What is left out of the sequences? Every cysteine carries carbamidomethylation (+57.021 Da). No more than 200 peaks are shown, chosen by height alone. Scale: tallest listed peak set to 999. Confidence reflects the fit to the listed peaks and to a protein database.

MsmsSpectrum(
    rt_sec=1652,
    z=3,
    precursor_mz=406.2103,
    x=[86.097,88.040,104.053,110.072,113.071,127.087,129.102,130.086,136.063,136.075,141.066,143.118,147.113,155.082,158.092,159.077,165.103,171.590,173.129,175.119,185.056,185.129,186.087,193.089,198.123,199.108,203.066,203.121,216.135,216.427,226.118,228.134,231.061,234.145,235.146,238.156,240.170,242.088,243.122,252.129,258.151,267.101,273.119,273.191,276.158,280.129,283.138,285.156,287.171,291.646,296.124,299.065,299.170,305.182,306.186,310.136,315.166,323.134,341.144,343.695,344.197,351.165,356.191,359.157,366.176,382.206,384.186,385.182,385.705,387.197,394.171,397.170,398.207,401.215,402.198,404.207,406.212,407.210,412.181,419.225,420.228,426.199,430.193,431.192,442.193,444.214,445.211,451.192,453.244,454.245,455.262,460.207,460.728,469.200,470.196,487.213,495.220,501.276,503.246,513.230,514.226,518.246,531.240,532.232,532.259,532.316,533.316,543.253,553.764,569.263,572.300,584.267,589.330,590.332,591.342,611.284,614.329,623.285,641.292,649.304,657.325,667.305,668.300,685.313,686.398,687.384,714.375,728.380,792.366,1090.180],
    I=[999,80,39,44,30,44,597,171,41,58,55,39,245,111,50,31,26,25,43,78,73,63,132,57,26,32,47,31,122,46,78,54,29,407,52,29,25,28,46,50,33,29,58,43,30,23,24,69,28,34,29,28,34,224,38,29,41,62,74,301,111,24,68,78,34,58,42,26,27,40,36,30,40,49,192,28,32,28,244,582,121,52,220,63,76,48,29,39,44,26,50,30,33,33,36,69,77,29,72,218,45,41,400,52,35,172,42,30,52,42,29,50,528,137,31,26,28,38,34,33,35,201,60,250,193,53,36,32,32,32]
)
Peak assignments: 86.097 is immonium L/I | 88.040 is a1 | 127.087 is PG-CO internal | 129.102 is y1-H2O | 130.086 is y1-NH3 | 141.066 is AS-H2O internal | 147.113 is y1 | 155.082 is PG internal | 158.092 is NA-CO internal | 159.077 is AS internal | 186.087 is NA internal | 199.108 is TP internal | 203.066 is a2 | 216.135 is y2-H2O | 228.134 is IN internal | 231.061 is b2 | 234.145 is y2 | 235.146 is y2 M+1 | 273.119 is NAS internal | 285.156 is GIN internal | 287.171 is y3-H2O | 299.170 is INA internal | 305.182 is y3 | 306.186 is y3 M+1 | 315.166 is DKA internal | 341.144 is b3-H2O | 343.695 is y7++ | 344.197 is y7++ M+1 | 356.191 is GINA internal | 359.157 is b3 | 382.206 is PGIN internal | 385.705 is y8-NH3++ | 401.215 is y4-H2O | 402.198 is y4-NH3 | 406.212 is precursor+++ | 412.181 is b4-H2O | 419.225 is y4 | 420.228 is y4 M+1 | 430.193 is b4 | 453.244 is PGINA internal | 454.245 is PGINA internal M+1 | 503.246 is a5 | 513.230 is b5-H2O | 531.240 is b5 | 572.300 is y6-NH3 | 589.330 is y6 | 590.332 is y6 M+1 | 657.325 is a7 | 667.305 is b7-H2O | 685.313 is b7
First choice: DDKATPGINASK
Assignment confidence: 99%
Close rivals: none
Molecular formula: C50H85N15O20
Precursor mass error: -0.4 ppm
Intensity explained: 69%
Cleavages seen: 10 of 11
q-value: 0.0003
From protein: Exo-poly-alpha-D-galacturonosidase (PBR_0309, D8E084)
Location: 127-138

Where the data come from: The biological material was derived from Segatella baroniae B14. Sample details: strain: B14; material: cells; medium: M2-B. Proteolysis: trypsin. How were the spectra acquired? On Q Exactive HF, using HCD.